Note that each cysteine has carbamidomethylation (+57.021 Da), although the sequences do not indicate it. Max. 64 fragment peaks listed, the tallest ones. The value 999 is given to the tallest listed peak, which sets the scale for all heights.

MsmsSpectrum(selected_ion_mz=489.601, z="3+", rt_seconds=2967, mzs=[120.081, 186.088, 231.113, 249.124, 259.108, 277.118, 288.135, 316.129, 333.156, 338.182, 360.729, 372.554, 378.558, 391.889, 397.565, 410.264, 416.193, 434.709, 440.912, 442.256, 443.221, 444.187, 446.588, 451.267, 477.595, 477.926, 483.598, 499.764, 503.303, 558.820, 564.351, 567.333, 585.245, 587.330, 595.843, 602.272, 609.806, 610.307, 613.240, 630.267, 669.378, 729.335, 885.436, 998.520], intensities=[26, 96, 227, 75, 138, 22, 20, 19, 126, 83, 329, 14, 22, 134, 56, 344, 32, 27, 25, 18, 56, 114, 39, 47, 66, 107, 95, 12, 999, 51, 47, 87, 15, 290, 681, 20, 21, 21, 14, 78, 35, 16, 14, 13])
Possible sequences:
* EFGQWVRLLYR	0.99
Elemental formula: C70H103N19O16; Matched intensity: 84%; Bonds covered: 9 of 10; Stretches of unproven order: Y10-R11
Fragment annotation: 120.081 F immonium, 186.088 int. GQ, 249.124 a2, 259.108 b2-H2O, 277.118 b2, 316.129 b3-H2O, 333.156 int. FGQ, 338.182 y2, 360.729 y5(2+), 378.558 y8(3+), 397.565 y9(3+), 410.264 y6(2+), 442.256 int. WVR, 443.221 b7-H2O(2+), 444.187 b4-H2O, 446.588 y10(3+), 451.267 y3, 483.598 p-H2O(3+), 499.764 b8-H2O(2+), 503.303 y7(2+), 558.820 y8-NH3(2+), 564.351 y4, 567.333 y8(2+), 587.330 y9-NH3(2+), 595.843 y9(2+), 630.267 b5-H2O, 669.378 y10(2+), 729.335 b6-H2O, 885.436 b7-H2O, 998.520 b8-H2O

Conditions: Experimental condition: run type: standard. Fragmentation used: HCD. Sample: chemically synthesised peptides.